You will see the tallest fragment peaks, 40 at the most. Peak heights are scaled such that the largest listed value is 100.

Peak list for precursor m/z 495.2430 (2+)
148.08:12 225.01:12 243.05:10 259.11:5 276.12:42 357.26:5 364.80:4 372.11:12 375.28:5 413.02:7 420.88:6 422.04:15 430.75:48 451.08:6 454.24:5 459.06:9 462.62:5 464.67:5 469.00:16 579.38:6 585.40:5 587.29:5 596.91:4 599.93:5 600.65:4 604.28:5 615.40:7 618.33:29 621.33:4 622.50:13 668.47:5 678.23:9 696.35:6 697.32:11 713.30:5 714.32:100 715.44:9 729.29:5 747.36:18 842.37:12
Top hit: (+42.01)-SLEENVKE 70%; or ELEQDVKE 25%
Measured neutral mass: 988.471 Da
Labelled peaks (first sequence): {"b6": 714.32, "y7^2": 430.75, "y2": 276.12, "y5": 618.33, "y6": 747.36, "b2-H2O": 225.01, "y1": 148.08, "b7": 842.37, "b3": 372.11, "b6-NH3": 697.32, "b2": 243.05, "b6 M+1": 715.44, "b5": 615.40, "b6-H2O": 696.35, "y6-H2O": 729.29, "y3": 375.28, "y3-H2O": 357.26, "y2-NH3": 259.11, "a5": 587.29}

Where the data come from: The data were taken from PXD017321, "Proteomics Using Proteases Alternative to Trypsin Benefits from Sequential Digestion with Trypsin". The sample derives from Schizosaccharomyces pombe OY26. The study compares proteases alternative to trypsin (elastase, AspN, GluC, chymotrypsin, proteinase K), alone or in sequential digestion with trypsin, for protein identification and sequence coverage in fission yeast whole cell lysates. The runs deposited here are replicate digests of one lysate with AspN or GluC. Sample conditions: strain: oy26; material: whole cell lysate; extract: in-gel digest with GluC. The proteins underwent Glu-C digestion. Setup: LTQ Orbitrap Elite, CID. The fragment scans are low resolution (about ±0.5 m/z).